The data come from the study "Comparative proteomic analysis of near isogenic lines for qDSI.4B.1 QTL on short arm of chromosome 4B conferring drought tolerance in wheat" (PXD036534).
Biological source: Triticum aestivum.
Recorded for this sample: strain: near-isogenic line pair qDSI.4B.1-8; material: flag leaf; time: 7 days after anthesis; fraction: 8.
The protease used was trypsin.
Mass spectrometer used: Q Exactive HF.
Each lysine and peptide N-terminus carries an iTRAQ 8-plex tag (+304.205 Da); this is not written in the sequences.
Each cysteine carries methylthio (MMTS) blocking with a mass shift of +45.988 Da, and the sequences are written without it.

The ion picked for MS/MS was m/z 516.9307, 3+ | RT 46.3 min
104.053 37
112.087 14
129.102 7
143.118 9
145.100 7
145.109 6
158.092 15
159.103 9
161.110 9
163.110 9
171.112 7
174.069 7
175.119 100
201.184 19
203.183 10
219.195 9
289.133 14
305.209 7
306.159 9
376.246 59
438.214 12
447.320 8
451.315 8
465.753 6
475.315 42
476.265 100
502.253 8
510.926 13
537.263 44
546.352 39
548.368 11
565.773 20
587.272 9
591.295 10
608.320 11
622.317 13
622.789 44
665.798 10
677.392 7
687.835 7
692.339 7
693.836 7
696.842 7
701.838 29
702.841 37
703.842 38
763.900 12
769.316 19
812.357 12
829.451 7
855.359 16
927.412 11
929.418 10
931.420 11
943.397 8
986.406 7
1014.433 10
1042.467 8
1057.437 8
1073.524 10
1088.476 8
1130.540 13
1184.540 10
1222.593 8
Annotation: nothing assigned
Peptide: unknown
Precursor neutral mass: 1547.770 Da